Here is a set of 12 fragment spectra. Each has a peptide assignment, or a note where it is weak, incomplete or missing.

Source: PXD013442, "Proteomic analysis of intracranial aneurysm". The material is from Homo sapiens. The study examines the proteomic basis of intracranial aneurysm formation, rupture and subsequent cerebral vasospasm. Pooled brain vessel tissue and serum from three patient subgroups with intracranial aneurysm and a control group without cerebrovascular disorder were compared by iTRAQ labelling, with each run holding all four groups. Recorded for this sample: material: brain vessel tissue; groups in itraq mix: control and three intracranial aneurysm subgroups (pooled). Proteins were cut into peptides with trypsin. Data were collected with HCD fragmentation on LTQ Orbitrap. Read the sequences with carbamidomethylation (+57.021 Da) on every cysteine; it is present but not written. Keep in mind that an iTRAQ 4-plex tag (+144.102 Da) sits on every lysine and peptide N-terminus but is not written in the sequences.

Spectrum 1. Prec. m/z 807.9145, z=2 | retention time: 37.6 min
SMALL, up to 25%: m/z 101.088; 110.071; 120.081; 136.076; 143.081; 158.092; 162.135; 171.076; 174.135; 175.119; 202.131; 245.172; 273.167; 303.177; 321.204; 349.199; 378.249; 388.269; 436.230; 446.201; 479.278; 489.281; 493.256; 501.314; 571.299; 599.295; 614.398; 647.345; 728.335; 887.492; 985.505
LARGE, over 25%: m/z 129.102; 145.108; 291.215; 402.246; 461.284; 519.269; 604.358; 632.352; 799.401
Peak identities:
m/z 175.119: y1
m/z 303.177: y3
m/z 402.246: y4
m/z 501.314: y5
m/z 614.398: y6
m/z 887.492: y9
m/z 273.167: b1
m/z 436.230: b2
m/z 599.295: b3
m/z 728.335: b4
m/z 158.092: y1-NH3
m/z 245.172: a1
m/z 571.299: a3
m/z 799.401: parent-NH3++
m/z 136.076: imm(Y)
m/z 145.108: tag ion
Proposed peptide: QYYEGSEIVVAGR, 99%

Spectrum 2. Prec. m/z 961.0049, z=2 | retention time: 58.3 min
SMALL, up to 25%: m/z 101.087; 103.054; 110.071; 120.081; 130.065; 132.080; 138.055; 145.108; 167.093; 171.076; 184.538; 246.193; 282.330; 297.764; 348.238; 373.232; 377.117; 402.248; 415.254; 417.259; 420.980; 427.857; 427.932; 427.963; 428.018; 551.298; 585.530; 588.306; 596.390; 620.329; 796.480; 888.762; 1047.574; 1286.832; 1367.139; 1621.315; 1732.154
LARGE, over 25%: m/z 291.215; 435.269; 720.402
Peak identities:
m/z 291.215: y1
m/z 348.238: y2
m/z 435.269: y3
m/z 720.402: y6
m/z 415.254: b2
m/z 417.259: y3-H2O
m/z 145.108: tag ion
Proposed peptide: NRPTSISWDGLDSGK, 90%

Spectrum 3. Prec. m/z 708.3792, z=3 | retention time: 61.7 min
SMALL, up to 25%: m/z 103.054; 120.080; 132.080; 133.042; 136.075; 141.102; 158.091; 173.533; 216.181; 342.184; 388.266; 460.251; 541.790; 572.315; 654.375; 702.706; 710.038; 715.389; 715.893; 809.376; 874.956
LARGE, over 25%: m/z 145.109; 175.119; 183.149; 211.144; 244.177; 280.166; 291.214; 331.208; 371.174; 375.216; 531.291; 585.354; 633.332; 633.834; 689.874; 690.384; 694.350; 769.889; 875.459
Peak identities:
m/z 175.119: y1
m/z 331.208: y3
m/z 460.251: y4
m/z 531.291: y5
m/z 694.350: y6
m/z 809.376: y7
m/z 633.332: y10++
m/z 689.874: y11++
m/z 769.889: y12++
m/z 874.956: y14++
m/z 244.177: b1
m/z 375.216: b2
m/z 585.354: b4
m/z 715.389: b10++
m/z 158.091: y1-NH3
m/z 216.181: a1
m/z 702.706: parent-NH3+++
m/z 183.149: int PI-CO
m/z 211.144: int PI
m/z 342.184: int MPI
m/z 371.174: int PIC
m/z 572.315: int PSKD
m/z 133.042: imm(C(cam))
m/z 136.075: imm(Y)
m/z 145.109: tag ion
m/z 633.834: y10++ 13C
m/z 715.893: b10++ 13C
Proposed peptide: VMPICLPSKDYAEVGR, 99%

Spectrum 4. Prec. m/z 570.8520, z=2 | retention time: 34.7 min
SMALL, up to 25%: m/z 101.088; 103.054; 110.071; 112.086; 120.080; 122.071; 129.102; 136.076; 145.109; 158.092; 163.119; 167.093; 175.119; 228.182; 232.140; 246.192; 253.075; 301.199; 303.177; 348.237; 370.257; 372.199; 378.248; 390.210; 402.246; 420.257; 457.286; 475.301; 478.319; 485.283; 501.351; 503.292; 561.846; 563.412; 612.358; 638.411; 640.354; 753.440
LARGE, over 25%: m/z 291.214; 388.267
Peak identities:
m/z 291.214: y1
m/z 388.267: y2
m/z 501.351: y3
m/z 638.411: y4
m/z 232.140: b1
m/z 303.177: b2
m/z 390.210: b3
m/z 503.292: b4
m/z 640.354: b5
m/z 753.440: b6
m/z 370.257: y2-H2O
m/z 372.199: b3-H2O
m/z 485.283: b4-H2O
m/z 475.301: a4
m/z 612.358: a5
m/z 561.846: parent-H2O++
m/z 110.071: imm(H)
m/z 145.109: tag ion
Proposed peptide: SASLHLPK, 99%

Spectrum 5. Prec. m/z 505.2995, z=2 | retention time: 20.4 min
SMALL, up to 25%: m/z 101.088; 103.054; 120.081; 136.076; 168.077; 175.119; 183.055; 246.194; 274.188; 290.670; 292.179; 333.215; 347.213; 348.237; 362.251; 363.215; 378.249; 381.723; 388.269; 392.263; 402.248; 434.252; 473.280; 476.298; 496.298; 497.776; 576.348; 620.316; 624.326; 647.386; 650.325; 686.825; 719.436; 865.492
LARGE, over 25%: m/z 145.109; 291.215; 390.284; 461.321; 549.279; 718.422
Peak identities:
m/z 291.215: y1
m/z 390.284: y2
m/z 461.321: y3
m/z 576.348: y4
m/z 647.386: y5
m/z 718.422: y6
m/z 292.179: b1
m/z 363.215: b2
m/z 434.252: b3
m/z 549.279: b4
m/z 620.316: b5
m/z 274.188: y1-NH3
m/z 496.298: parent-H2O++
m/z 120.081: imm(F)
m/z 145.109: tag ion
Proposed peptide: FAADAVK, 99%

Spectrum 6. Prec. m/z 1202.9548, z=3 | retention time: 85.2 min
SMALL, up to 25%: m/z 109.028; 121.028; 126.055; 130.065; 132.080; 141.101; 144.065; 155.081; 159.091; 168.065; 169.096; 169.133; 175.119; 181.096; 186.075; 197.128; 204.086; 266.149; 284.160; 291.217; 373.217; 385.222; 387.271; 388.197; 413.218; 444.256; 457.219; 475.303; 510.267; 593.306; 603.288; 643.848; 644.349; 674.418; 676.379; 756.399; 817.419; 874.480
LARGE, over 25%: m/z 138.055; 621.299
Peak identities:
m/z 291.217: y1
m/z 475.303: y3
m/z 676.379: y5
m/z 874.480: y7
m/z 643.848: y11++
m/z 621.299: b5
m/z 817.419: b7
m/z 388.197: b3-H2O
m/z 603.288: b5-H2O
m/z 593.306: a5
m/z 266.149: int PPA
m/z 284.160: int PVS
m/z 413.218: int PPAF
m/z 159.091: imm(W)
m/z 644.349: y11++ 13C
Proposed peptide: SSSSQPVTPVSPVWSPGVAPTQPPAFPTSNPSK, 60% or something unlisted, 40%

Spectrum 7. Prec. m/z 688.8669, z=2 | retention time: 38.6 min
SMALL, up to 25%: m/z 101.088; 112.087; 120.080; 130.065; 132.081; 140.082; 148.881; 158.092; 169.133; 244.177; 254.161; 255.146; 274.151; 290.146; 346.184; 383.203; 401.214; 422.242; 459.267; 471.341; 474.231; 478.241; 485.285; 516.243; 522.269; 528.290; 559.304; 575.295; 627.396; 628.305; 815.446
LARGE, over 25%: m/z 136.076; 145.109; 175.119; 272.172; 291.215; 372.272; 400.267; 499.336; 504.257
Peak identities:
m/z 175.119: y1
m/z 272.172: y2
m/z 401.214: y3
m/z 516.243: y4
m/z 244.177: b1
m/z 400.267: b3
m/z 499.336: b4
m/z 627.396: b5
m/z 158.092: y1-NH3
m/z 254.161: y2-H2O
m/z 255.146: y2-NH3
m/z 383.203: y3-H2O
m/z 372.272: a3
m/z 471.341: a4
m/z 112.087: imm(R-NH3)
m/z 120.080: imm(F)
m/z 145.109: tag ion
Proposed peptide: VGVVQFSDEPR, 99%

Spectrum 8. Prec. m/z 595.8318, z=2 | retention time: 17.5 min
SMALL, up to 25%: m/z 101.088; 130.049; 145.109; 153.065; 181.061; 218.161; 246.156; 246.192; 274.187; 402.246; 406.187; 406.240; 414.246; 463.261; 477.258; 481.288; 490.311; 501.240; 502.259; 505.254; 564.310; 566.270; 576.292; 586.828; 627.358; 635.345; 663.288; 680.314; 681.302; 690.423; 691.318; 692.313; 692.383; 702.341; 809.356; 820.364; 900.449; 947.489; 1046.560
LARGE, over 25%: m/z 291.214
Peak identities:
m/z 291.214: y1
m/z 406.240: y2
m/z 463.261: y3
m/z 564.310: y4
m/z 635.345: y5
m/z 947.489: y9
m/z 627.358: b6
m/z 900.449: b9
m/z 274.187: y1-NH3
m/z 481.288: b4-H2O
m/z 586.828: parent-H2O++
m/z 145.109: tag ion
Proposed peptide: VGPTGATGDK, 99%

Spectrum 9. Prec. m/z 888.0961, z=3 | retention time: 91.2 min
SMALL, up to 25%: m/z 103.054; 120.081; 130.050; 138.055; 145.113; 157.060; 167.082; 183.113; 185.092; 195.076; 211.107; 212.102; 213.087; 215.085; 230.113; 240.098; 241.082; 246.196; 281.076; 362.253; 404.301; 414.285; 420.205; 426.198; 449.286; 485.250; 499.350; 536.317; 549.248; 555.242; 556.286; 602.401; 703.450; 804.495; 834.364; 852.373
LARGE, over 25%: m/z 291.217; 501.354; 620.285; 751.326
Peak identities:
m/z 291.217: y1
m/z 404.301: y2
m/z 501.354: y3
m/z 602.401: y4
m/z 703.450: y5
m/z 804.495: y6
m/z 420.205: b2
m/z 549.248: b3
m/z 620.285: b4
m/z 751.326: b5
m/z 852.373: b6
m/z 485.250: b3-CH4SO
m/z 556.286: b4-CH4SO
m/z 834.364: b6-H2O
m/z 212.102: int TQ-H2O
m/z 230.113: int TQ
m/z 120.081: imm(F)
Proposed peptide: M[Oxidation]QEAMTQEVSDVFSDTTTPIK, 99%

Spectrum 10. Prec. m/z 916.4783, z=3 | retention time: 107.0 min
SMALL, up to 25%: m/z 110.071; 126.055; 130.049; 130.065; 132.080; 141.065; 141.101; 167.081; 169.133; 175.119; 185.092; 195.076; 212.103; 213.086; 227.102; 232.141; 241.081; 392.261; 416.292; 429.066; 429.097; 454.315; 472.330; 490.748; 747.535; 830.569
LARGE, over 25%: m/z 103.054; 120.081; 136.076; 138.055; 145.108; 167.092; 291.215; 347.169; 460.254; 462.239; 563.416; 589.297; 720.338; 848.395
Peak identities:
m/z 291.215: y1
m/z 563.416: y2
m/z 747.535: y4
m/z 232.141: b1
m/z 347.169: b2
m/z 460.254: b3
m/z 589.297: b4
m/z 720.338: b5
m/z 848.395: b6
m/z 830.569: y5-CH4SO
m/z 136.076: imm(Y)
m/z 145.108: tag ion
Proposed peptide: SDLEMQYETLQEELM[Oxidation]ALKK, 99%

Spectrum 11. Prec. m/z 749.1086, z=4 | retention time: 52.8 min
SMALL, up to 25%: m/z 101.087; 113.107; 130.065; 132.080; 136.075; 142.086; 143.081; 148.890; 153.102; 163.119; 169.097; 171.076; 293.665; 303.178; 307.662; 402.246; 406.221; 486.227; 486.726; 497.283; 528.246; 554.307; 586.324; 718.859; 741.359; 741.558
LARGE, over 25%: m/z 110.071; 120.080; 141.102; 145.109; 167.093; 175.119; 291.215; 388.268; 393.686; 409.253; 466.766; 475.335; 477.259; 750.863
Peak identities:
m/z 175.119: y1
m/z 303.178: y2
m/z 406.221: b2
m/z 477.259: b3
m/z 307.662: b4++
m/z 393.686: b6++
m/z 486.227: b8++
m/z 110.071: imm(H)
m/z 120.080: imm(F)
m/z 145.109: tag ion
m/z 486.726: b8++ 13C
Proposed peptide: FNAHGDANTIVCNSKDGGAWGTEQR, 90%

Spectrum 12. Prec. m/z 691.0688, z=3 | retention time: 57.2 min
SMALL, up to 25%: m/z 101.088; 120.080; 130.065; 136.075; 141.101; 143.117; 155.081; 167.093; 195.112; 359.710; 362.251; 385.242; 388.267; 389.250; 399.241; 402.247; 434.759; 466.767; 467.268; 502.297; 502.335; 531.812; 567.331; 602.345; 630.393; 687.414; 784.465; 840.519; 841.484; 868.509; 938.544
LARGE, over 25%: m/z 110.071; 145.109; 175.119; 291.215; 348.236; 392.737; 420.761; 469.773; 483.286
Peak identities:
m/z 175.119: y1
m/z 389.250: y3
m/z 502.335: y4
m/z 630.393: y5
m/z 687.414: y6
m/z 784.465: y7
m/z 392.737: y7++
m/z 841.484: y8
m/z 938.544: y9
m/z 469.773: y9++
m/z 602.345: y12++
m/z 399.241: b6++
m/z 868.509: b7
m/z 434.759: b7++
m/z 483.286: b8++
m/z 531.812: b9++
m/z 567.331: b10++
m/z 840.519: a7
m/z 155.081: int PG
m/z 195.112: int PP
m/z 145.109: tag ion
Proposed peptide: LQSRPAAPPAPGPGQLTLR, 99%